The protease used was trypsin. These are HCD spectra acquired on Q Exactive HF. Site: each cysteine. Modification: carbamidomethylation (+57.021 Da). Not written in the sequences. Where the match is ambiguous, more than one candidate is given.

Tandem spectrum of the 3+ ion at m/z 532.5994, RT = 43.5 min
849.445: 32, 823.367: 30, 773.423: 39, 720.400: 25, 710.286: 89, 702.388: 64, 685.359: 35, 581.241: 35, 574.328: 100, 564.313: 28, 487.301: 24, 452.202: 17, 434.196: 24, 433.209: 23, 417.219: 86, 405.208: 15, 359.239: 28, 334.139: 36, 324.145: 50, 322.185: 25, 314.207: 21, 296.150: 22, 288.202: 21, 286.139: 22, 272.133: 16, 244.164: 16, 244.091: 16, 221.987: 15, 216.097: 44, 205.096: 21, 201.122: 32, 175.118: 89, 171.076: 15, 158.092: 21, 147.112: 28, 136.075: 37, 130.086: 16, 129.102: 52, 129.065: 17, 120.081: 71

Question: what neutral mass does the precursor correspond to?
1594.776 Da [(m/z − 1.00728) × 3].

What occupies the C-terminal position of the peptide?
It is arginine (R).

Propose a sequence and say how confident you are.
1. HWQEELAQSQALR (99%)

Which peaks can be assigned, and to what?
{"y5": 574.328, "y1": 175.118, "b5": 710.286, "y6": 702.388, "b2": 324.145, "int(QS)": 216.097, "y7": 773.423, "b4": 581.241, "y6-NH3": 685.359, "b6": 823.367, "y3": 359.239, "y4": 487.301, "b3-H2O": 434.196, "a2": 296.150, "y1-NH3": 158.092, "y2": 288.202, "b3": 452.202}

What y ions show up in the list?
y1, y2, y3, y4, y5, y6 and y7.

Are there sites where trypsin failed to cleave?
It has none.